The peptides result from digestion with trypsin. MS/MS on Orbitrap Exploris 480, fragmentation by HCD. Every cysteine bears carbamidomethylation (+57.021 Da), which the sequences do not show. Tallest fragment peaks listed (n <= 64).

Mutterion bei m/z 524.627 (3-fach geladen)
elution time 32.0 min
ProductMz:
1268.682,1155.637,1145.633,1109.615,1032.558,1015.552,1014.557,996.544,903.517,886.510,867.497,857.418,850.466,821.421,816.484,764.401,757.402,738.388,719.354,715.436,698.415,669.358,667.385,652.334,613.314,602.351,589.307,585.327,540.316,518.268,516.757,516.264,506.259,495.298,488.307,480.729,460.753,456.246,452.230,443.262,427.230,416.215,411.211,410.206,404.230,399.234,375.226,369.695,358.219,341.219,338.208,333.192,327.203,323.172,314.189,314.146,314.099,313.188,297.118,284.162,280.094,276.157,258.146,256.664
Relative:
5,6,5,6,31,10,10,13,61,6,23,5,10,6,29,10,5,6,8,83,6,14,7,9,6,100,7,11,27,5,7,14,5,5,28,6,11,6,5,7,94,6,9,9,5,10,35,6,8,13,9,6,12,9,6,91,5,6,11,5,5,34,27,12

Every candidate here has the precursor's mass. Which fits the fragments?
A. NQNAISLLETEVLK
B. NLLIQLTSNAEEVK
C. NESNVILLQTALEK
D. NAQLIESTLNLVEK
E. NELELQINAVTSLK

The answer is D.

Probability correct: 0.99
Fragment annotation: 276.157 y2 | 375.226 y3 | 488.307 y4 | 602.351 y5 | 715.436 y6 | 358.219 y6++ | 816.484 y7 | 903.517 y8 | 1032.558 y9 | 1145.633 y10 | 314.146 b3 | 427.230 b4 | 540.316 b5 | 669.358 b6 | 258.146 y2-H2O | 585.327 y5-NH3 | 698.415 y6-NH3 | 443.262 y8-H2O++ | 1014.557 y9-H2O | 297.118 b3-NH3 | 410.206 b4-NH3 | 652.334 b6-NH3 | 738.388 b7-H2O | 399.234 a4 | 313.188 int(AQL) | 327.203 int(NLV) | 341.219 int(LNL) | 416.215 int(STLN) | 456.246 int(NLVE) | 1015.552 y9-H2O iso1